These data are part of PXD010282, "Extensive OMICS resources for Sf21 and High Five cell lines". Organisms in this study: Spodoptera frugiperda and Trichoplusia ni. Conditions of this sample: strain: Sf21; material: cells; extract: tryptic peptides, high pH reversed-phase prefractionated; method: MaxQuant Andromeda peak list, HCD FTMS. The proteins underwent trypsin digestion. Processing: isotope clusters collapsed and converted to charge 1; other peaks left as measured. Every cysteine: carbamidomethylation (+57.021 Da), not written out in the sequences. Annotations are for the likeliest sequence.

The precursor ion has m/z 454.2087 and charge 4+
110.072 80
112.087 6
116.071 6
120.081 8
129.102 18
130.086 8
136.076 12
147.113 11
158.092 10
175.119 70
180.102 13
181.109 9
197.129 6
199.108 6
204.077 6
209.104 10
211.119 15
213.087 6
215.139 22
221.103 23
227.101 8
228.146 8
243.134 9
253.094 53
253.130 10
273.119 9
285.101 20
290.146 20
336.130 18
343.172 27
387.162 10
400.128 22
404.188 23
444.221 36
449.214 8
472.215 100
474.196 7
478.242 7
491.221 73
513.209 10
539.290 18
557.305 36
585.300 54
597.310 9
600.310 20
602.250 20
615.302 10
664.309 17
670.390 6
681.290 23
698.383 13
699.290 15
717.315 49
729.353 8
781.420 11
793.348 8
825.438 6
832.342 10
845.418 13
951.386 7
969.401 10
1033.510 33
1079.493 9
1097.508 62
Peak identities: 175.119 is y(1)+ +R | 290.146 is y(2)+ +D | 404.188 is y(3)+ +N | 491.221 is y(4)+ +S | 717.315 is y(6)+ +PE | 832.342 is y(7)+ +D | 969.401 is y(8)+ +H | 228.146 is b(2)+ +AR | 343.172 is b(3)+ +D | 472.215 is b(4)+ +E | 585.300 is b(5)+ +L | 698.383 is b(6)+ +L | 845.418 is b(7)+ +M(ox) | 1097.508 is b(9)+ +HD | 158.092 is y(1)-NH3+ | 273.119 is y(2)-NH3+ | 387.162 is y(3)-NH3+ | 474.196 is y(4)-NH3+ | 602.250 is y(5)-H2O+ | 951.386 is y(8)-H2O+ | 211.119 is b(2)-NH3+ | 781.420 is b(7)-CH4SO+ | 1033.510 is b(9)-CH4SO+ | 1079.493 is b(9)-H2O+ | 444.221 is a(4)+ | 557.305 is a(5)+ | 670.390 is a(6)+ | 199.108 is int. PE-CO | 213.087 is int. DP | 215.139 is int. EL-CO | 227.101 is int. PE | 243.134 is int. EL | 253.094 is int. HD | 285.101 is int. M(ox)H | 400.128 is int. M(ox)HD | 513.209 is int. LM(ox)HD | 110.072 is immonium H | 112.087 is immonium R-NH3
Proposed sequence: ARDELLM(ox)HDPESNDR
Estimated confidence: 0.99
Other candidates: -
Monoisotopic mass: 1812.8061 Da | Precursor mass error: -0.2 ppm | Matched intensity: 76% | Cleavages seen: 12 of 14 | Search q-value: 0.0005 | Precursor neutral mass: 1812.806 Da